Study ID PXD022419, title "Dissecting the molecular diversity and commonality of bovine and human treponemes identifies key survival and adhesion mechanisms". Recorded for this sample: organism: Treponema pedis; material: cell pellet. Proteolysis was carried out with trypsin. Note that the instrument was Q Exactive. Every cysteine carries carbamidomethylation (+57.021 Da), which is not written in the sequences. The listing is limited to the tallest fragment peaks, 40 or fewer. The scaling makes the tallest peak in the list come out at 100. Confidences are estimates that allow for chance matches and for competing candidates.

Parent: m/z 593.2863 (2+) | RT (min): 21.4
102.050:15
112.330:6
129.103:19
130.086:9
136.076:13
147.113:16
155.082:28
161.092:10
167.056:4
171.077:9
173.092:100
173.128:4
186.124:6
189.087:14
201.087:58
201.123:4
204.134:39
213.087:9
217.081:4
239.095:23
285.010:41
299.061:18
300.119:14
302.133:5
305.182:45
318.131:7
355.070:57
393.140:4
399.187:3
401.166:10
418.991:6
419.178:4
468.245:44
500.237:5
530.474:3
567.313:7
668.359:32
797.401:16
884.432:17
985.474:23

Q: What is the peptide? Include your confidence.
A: AETSETVYTGK (confidence 99%)

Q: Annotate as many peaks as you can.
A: 129.103 (y1-H2O), 130.086 (y1-NH3), 136.076 (imm Y), 147.113 (y1), 161.092 (int(TS-CO)), 171.077 (int(TS-H2O)), 173.092 (a2), 173.128 (int(TV-CO)), 186.124 (y2-H2O), 189.087 (int(TS)), 201.087 (b2), 201.123 (int(TV)), 204.134 (y2), 217.081 (int(SE)), 300.119 (int(ETS-H2O)), 302.133 (b3), 305.182 (y3), 318.131 (int(ETS)), 419.178 (int(TSET)), 468.245 (y4), 567.313 (y5), 668.359 (y6), 797.401 (y7), 884.432 (y8), 985.474 (y9)

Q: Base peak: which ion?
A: mz=173.092; ion=a2; description=the first 2 residues (AE), charge 1+, minus CO

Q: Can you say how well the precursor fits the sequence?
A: That is an error of +1.6 ppm, since the calculated m/z is 593.2853.

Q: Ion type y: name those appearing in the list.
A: y1, y2, y3, y4, y5, y6, y7, y8 and y9.

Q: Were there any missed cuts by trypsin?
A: There are none.